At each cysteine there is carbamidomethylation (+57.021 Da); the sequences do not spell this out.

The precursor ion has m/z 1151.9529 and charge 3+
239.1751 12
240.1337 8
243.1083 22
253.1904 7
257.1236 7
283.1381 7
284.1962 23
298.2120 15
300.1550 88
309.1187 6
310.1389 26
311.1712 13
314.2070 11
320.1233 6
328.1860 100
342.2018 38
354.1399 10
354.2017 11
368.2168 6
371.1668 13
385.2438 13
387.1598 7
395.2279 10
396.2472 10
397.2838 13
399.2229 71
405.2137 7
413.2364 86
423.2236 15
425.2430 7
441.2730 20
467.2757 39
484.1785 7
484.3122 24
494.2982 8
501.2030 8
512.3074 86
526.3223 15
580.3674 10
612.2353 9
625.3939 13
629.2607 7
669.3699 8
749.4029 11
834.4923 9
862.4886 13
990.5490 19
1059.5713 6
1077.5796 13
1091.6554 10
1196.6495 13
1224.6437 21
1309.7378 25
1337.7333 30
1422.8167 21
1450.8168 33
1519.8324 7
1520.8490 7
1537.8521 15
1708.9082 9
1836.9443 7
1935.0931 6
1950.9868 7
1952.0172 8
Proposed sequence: VLDLAIPVNRPGQIQSFLLSGNQNQQSILSGF
P(correct): 30%
Other possibilities: VLDLAIPVNRPGQLQSFLLSGNQNQQSILSGF, 30%
These differ only by I and L, which have the same mass.
Precursor neutral mass: 3452.837 Da
Identified fragments for the first candidate: {"310.1389": "y3+", "423.2236": "y4+", "328.1860": "b3+", "441.2730": "b4+", "512.3074": "b5+", "625.3939": "b6+", "1091.6554": "b10+", "405.2137": "y4-H2O+", "494.2982": "b5-H2O+", "484.3122": "a5+", "283.1381": "int PGQ", "298.2120": "int LAI", "300.1550": "int DLA", "311.1712": "int PVN", "314.2070": "int LLS", "342.2018": "int LDL", "371.1668": "int QNQ", "387.1598": "int SGNQ", "413.2364": "int LDLA", "467.2757": "int PVNR"}

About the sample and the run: Proteins were digested with trypsin. Fragmentation was done with HCD.